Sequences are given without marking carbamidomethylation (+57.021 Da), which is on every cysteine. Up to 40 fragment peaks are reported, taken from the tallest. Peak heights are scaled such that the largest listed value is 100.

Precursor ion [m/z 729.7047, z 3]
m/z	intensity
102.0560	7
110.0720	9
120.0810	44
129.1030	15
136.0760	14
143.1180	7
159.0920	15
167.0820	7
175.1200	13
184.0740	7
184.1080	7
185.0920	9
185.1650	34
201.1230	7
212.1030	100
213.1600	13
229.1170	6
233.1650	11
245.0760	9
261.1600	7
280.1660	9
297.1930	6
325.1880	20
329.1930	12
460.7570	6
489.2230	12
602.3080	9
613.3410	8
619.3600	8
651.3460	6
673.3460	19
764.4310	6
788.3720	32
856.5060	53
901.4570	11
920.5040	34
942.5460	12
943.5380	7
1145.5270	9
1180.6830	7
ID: ENKPSIIFIDEIDALCGPR
Reliability: probable
PTMs: only the fixed ones
Theoretical neutral mass: 2186.1042 Da
Precursor mass error: -5.4 ppm
Explained intensity: 29%
From protein: vesicle-fusing ATPase (NCU06942, Q7S0H4)
Location: 229-247
Peaks accounted for: 102.0560 (a1); 120.0810 (immonium F); 175.1200 (y1); 329.1930 (y3); 489.2230 (y4); 602.3080 (y5); 651.3460 (b6-H2O); 673.3460 (y6); 764.4310 (b7-H2O); 788.3720 (y7); 901.4570 (y8); 1145.5270 (y10)

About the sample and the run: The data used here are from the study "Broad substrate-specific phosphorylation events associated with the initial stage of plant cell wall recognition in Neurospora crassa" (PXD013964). The material is from Neurospora crassa. Sample details: strain: FGSC 2489; genotype: wild type; medium: Vogel's salts, pre-grown on 2% sucrose; treatment: D-galacturonic acid + L-rhamnose; dose: 1 mM each; time: 2 minute. The enzyme used for digestion was trypsin. Spectrometer: Q Exactive.